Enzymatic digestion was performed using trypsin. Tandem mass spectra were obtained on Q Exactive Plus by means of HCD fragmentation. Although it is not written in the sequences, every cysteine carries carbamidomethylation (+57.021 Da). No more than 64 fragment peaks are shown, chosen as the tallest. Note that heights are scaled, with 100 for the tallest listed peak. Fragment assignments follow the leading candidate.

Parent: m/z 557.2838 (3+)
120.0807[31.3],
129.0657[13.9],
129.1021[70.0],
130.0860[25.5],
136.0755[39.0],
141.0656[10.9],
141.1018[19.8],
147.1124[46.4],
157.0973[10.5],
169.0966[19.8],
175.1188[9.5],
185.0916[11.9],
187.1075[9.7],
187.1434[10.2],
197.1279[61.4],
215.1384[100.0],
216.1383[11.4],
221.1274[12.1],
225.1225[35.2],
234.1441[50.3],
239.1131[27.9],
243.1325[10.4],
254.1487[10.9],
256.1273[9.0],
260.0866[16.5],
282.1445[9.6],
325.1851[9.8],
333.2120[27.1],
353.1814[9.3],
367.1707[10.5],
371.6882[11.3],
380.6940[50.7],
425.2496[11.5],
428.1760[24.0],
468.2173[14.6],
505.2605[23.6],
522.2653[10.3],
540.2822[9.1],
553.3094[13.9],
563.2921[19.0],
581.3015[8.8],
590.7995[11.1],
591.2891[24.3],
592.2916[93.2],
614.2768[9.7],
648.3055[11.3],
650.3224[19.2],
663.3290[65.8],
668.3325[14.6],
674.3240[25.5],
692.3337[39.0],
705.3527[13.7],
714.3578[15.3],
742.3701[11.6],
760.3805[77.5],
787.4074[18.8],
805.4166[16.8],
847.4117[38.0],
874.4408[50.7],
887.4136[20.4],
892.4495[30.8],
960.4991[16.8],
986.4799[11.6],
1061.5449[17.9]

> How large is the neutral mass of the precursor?
By the relation M = (m/z − 1.00728) × 3, M is 1668.830 Da.

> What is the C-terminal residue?
Residue: lysine (K).

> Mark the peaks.
y_1 +K at 147.1124, y_2 +S at 234.1441, y_3 +V at 333.2120, y_5 +GD at 505.2605, y_6 +S at 592.2916, y_7 +A at 663.3290, y_8 +P at 760.3805, y_8²⁺ at 380.6940, y_9 +S at 847.4117, y_10 +I at 960.4991, y_11 +T at 1061.5449, y_13²⁺ +TH at 650.3224, y_15²⁺ +GA at 714.3578, b_2 +EL at 243.1325, y_1-H2O at 129.1021, y_1-NH3 at 130.0860, y_8-H2O at 742.3701, y_8-H2O²⁺ at 371.6882, y_11-H2O²⁺ at 522.2653, y_12-H2O²⁺ at 590.7995, y_15-H2O²⁺ at 705.3527, b_2-H2O at 225.1225, b_3-H2O at 282.1445, b_4-H2O at 353.1814, b_6-H2O at 591.2891, b_7-H2O at 692.3337, b_8-H2O at 805.4166, b_9-H2O at 892.4495, a_2 at 215.1384, int. GA at 129.0657, int. PA-CO at 141.1018, int. SP-CO at 157.0973, int. PA at 169.0966, int. SP at 185.0916, int. VS at 187.1075, int. TH at 239.1131, int. SPA at 256.1273, int. SGD at 260.0866, int. GATH at 367.1707, int. PASGD at 428.1760

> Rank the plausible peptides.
{"ELGATHTISPASGDVSK": "almost certain"}